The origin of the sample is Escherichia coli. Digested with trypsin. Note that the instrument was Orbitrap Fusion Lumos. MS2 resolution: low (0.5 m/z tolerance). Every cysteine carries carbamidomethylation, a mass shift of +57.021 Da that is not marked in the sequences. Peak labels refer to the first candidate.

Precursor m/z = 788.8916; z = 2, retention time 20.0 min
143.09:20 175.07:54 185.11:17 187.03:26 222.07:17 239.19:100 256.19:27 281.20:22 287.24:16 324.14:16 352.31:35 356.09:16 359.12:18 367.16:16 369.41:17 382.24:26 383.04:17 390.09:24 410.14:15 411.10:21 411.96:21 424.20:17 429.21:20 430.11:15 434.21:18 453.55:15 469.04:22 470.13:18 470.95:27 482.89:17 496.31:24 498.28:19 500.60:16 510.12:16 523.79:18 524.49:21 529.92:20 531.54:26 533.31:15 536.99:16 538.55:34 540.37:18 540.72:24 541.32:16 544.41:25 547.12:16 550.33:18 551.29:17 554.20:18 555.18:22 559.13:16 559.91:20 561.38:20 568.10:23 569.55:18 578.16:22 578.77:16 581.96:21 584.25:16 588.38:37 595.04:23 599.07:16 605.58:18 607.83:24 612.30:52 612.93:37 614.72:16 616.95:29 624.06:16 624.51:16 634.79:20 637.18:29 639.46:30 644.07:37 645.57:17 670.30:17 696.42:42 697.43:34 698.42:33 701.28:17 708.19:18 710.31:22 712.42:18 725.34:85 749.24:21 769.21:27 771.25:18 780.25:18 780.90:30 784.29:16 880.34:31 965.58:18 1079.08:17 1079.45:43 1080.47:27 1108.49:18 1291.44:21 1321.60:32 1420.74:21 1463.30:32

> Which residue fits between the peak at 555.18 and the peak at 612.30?
The difference is 57.12, which corresponds to glycine (G), residue mass 57.02.

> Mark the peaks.
175.07 y(1), 239.19 b(2)-NH3, 256.19 b(2), 352.31 b(3)-NH3, 424.20 y(3)-NH3, 498.28 b(4) or y(4), 540.37 y(10)^2 or b(10)^2, 555.18 y(5), 612.30 y(6), 749.24 y(7), 880.34 y(8), 965.58 b(8), 1079.45 y(10), 1080.47 y(10) M+1, 1321.60 y(12)

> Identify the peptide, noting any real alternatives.
VRIEAQMHGGGHER
Probability: 99%